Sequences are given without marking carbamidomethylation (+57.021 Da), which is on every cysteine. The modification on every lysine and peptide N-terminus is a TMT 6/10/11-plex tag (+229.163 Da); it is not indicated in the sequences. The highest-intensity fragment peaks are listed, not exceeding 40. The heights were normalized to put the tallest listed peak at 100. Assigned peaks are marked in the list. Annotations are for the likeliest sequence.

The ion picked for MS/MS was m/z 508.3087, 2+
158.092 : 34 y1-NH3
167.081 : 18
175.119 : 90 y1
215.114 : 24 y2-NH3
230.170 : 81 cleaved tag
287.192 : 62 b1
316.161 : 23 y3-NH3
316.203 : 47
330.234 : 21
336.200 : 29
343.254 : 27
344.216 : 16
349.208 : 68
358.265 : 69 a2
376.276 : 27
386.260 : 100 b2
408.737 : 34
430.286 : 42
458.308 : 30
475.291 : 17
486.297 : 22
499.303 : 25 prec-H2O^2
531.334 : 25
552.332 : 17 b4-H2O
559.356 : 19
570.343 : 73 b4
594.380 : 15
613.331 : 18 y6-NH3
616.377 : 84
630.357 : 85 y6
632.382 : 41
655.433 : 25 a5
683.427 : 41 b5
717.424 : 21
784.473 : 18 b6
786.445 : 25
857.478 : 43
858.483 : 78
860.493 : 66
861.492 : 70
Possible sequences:
1. GVPSLTGR	0.99
Modifications: only the fixed ones | Molecular formula: C41[13C]4H79N12[15N]O13 | Precursor mass error: +0.4 ppm | Cleavages seen: 6 of 7 | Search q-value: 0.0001 | Neutral mass: 1014.603 Da

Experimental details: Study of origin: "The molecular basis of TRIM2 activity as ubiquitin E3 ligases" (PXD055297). Species in the dataset: Homo sapiens and Mus musculus. Recorded for this sample: method: TMT isobaric labelling, high pH reversed-phase fractionation, nanoLC-MS/MS DDA; fraction: fraction 11. The protease used was trypsin. MS2 fragmentation method: HCD.